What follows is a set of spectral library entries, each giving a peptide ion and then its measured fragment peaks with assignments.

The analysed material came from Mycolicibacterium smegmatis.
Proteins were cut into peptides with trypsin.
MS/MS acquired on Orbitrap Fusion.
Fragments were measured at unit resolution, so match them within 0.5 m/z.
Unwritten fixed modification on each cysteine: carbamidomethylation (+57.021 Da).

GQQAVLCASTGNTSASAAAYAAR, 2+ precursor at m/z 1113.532
129.14|266
157.07|246 y1-H2O
159.03|185
169.05|215 b2-NH3
170.94|190
175.16|904 y1
176.19|168
183.26|174
186.04|650 b2
200.16|347
227.14|164
232.20|192
240.27|350
245.14|224
246.15|488 y2
257.16|368
299.18|370 y3-H2O
300.11|282
301.12|261
314.13|564 b3
317.17|345 y3
339.30|292
356.20|410
368.26|979
373.27|285
385.16|1000 b4
386.05|512
399.36|241
427.13|217
439.33|329
456.48|223
457.26|202
467.19|323 b5-NH3
480.26|292 y4
484.29|573 b5
486.36|331
511.15|275
530.51|199
551.43|562 y5
555.37|220
569.29|250 a6
580.33|269 b6-NH3
597.43|352 b6
613.28|175
618.26|178
622.34|278 y6
658.16|175
659.24|233
670.14|227
682.54|236
693.33|456 y7
698.04|379
716.66|311
733.31|244
740.72|197
743.38|310
780.47|452 y8
787.33|253
808.45|467
831.58|519
843.92|485
844.63|361
851.67|341
852.49|498
856.63|318
870.42|410
915.99|167
938.45|277 y10
939.47|414
952.71|393
981.01|191
990.62|208
991.77|421
992.68|219
1032.40|333
1033.42|355
1048.72|855
1049.82|392
1050.52|606
1052.46|225
1057.02|235
1105.22|273
1132.78|213
1133.77|271
1176.71|627
1178.71|339
1193.74|471
1196.76|403
1210.56|640 y13
1211.60|381 y13 isotope
1216.59|363
1256.63|182
1293.70|183
1294.68|294
1311.74|405 y14
1312.75|459
1357.68|429
1398.62|411 y15
1399.79|305 y15 isotope
1470.64|238
Match probability: 99%

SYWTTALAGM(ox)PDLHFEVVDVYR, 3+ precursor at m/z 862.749
129.12|156
130.12|158
132.10|65
136.11|305 immonium Y
157.07|78 y1-H2O
159.08|1000 immonium W
160.16|100
169.12|63
173.00|126
175.09|257 y1
183.03|63
185.13|126
187.13|145
199.22|67
200.10|104
201.15|132
204.98|81
213.10|144
215.11|72
216.10|65
223.13|314 a2
227.12|90
233.14|74 b2-H2O
242.17|135
243.14|65
244.09|116
245.15|73
251.13|156 b2
256.11|99
270.20|98
284.16|97
288.15|106
311.15|96
338.19|89 y2
340.18|82
353.22|104
357.16|87
371.14|130
373.10|81
379.13|87
398.27|109
437.32|266 y3
438.29|122
442.21|118
451.33|70
456.27|80
460.08|80
487.96|130
504.42|77
508.36|67
512.21|70
530.27|68
536.30|77
552.35|156 y4
573.64|85
582.65|191
603.40|64
638.82|151
639.62|118
644.74|64
651.16|104
666.29|72
674.36|118
691.23|64
697.58|64
716.92|81
744.71|133
745.48|317
746.31|77
750.45|85 y6
756.47|97
764.45|84
770.42|97
815.54|133
818.72|127 y13 2+
847.63|120
850.73|212
851.47|154
879.47|128 y7
883.21|182
907.60|358
915.24|87
933.52|81 b9-H2O
939.53|126
942.73|130
960.64|90
974.88|89 y17 2+
990.56|141
993.81|129
1008.56|86 y8-H2O
1026.60|268 y8
1027.59|166 y8 isotope
1028.70|84
1043.67|72
1044.57|92
1089.85|72
1163.64|149 y9
1164.57|188
1165.59|81
1277.75|68
Match probability: 99%

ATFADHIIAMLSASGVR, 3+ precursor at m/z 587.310
120.22|90 immonium F
121.16|24
127.05|58
129.18|48
130.11|39
131.14|50
136.07|19
145.14|162 a2
155.10|27 b2-H2O
156.05|22
157.09|28
158.11|26
159.14|68
173.11|131 b2
175.14|176 y1
183.11|47
187.17|20
188.41|22
200.30|21
201.11|36
203.09|61
204.16|57
205.06|30
217.17|79
219.08|27
221.16|58
223.26|39
229.17|20
231.12|23
235.19|143
236.10|35
240.08|25
244.06|32
245.09|58
247.30|28
249.15|20
251.11|66
253.13|64
302.07|46
314.20|47 y3-NH3
324.18|60
331.27|126 y3
351.17|53
356.20|53
366.16|53
368.12|40
401.24|89 y4-NH3
418.27|348 y4
419.35|76 y4 isotope
422.22|60
435.30|53 b8 2+
437.21|77
471.14|99 b9 2+
489.28|367 y5
490.26|96 y5 isotope
493.37|43
495.03|40
522.39|39
541.23|41
556.30|45
576.32|1000 y6
577.22|211 y6 isotope
584.26|130
585.23|45
615.35|57
643.39|152 b6
644.25|54 b6 isotope
671.48|52
685.32|33
689.41|336 y7
690.44|110 y7 isotope
697.31|68
728.33|125 a7
756.38|201 b7
757.32|71 b7 isotope
768.41|91
769.26|28
786.21|36
820.57|113 y8
821.46|52 y8 isotope
827.36|31
845.36|35
869.50|207 b8
870.46|40 b8 isotope
873.34|32
891.53|165 y9
892.46|90 y9 isotope
899.46|45
922.52|40 b9-H2O
940.53|356 b9
941.54|178 b9 isotope
986.63|26
987.41|19
1004.58|175 y10
1005.75|73 y10 isotope
1014.57|23
1071.52|150 b10
1072.51|53 b10 isotope
1117.59|43 y11
1118.65|30 y11 isotope
Match probability: 99%

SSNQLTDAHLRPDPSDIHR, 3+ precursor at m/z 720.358
129.13|109
132.10|64
143.01|20
147.05|146 a2
156.26|13
157.08|45
158.19|19
175.11|323 y1 or b2
176.08|13
183.26|18
184.12|15
185.11|19
200.15|33
202.06|33
204.17|22
208.24|16
209.07|45
226.17|76
227.11|27
230.20|13
243.10|146
288.23|39
289.12|65 b3
294.12|60
295.14|32
306.16|123
307.24|32
312.07|65
340.14|45
362.96|31
365.34|36
372.25|31
381.14|42
400.19|43 b4-NH3
408.34|34
411.36|38
417.13|84 b4
425.29|214 y3
426.14|62 y3 isotope
450.36|24
468.36|53
485.31|51
502.30|43 a5
507.85|36
530.39|55 b5
537.85|33
547.06|66
565.76|44
594.02|45
603.64|136 y10 2+ or b11-H2O 2+
612.58|91 b11 2+
618.50|89
619.35|65
670.63|137
672.05|119 y11 2+
673.48|207
674.31|100
702.60|169
707.52|337 y12 2+
724.43|837 y6
725.47|160 y6 isotope
765.00|302 y13 2+
784.68|37
805.52|60
806.68|125
807.41|58
815.75|1000 y14 2+
817.12|36
863.25|104
872.23|652 y15 2+
873.17|58
877.20|107
906.53|194
907.46|91
927.45|133 y16-NH3 2+ or y16-H2O 2+
928.25|60
936.29|167 y16 2+
941.22|58
976.46|33
984.85|38
993.29|84 y17 2+ or b18 2+
1019.61|88
1020.60|29
1032.18|24
1033.84|28
1042.38|32
1057.71|18
1104.60|13
1128.65|34
1129.58|12
1130.52|20
1131.70|24
1147.84|25
1148.82|34
1168.67|16
1205.67|41
1207.49|18
1318.66|26
1319.55|18
1456.72|19
Match probability: 99%